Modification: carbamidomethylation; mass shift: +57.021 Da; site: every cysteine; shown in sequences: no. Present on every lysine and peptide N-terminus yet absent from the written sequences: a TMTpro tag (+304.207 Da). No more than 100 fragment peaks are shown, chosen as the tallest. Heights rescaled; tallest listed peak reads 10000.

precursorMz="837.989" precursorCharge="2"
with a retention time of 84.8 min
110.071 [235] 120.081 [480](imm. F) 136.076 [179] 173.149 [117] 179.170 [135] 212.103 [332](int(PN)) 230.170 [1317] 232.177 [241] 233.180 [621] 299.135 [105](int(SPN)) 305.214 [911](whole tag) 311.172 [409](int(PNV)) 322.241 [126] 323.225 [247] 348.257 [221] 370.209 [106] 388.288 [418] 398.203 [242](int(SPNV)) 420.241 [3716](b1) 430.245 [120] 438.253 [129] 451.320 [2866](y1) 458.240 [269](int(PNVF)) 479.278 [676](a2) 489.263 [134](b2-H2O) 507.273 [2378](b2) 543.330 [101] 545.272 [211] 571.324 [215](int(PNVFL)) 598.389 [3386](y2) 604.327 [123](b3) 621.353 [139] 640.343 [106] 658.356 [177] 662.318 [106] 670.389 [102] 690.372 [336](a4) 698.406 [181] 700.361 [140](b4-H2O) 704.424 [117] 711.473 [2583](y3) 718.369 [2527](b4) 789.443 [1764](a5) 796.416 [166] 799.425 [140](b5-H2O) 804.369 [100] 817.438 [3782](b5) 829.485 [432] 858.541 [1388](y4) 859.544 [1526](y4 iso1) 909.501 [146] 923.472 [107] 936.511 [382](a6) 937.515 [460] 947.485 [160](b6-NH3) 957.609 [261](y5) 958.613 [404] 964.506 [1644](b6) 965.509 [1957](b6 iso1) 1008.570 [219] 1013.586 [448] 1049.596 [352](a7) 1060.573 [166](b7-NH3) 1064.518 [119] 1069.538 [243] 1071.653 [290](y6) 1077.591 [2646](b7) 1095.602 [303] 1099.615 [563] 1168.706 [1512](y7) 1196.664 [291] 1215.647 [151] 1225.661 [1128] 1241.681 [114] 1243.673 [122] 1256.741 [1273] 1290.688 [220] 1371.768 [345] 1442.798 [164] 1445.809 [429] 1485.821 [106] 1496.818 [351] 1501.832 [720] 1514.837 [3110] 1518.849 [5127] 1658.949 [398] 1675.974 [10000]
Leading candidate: DSPNVFLFK
Match confidence: high, 99%
Elemental formula: C67[13C]14H125N13[15N]4O20; Calculated mass: 1673.9638 Da; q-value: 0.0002; Source protein: Cannabinoid receptor 1 (Cnr1, P20272); Stretches of unproven order: none

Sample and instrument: Origin (species): Rattus norvegicus. The sample: material: hippocampus; time: young adult (8 weeks old at start); tmt mix: ethanol gavage and water gavage rats; fraction: 12. Digest: trypsin. Instrument = Q Exactive HF.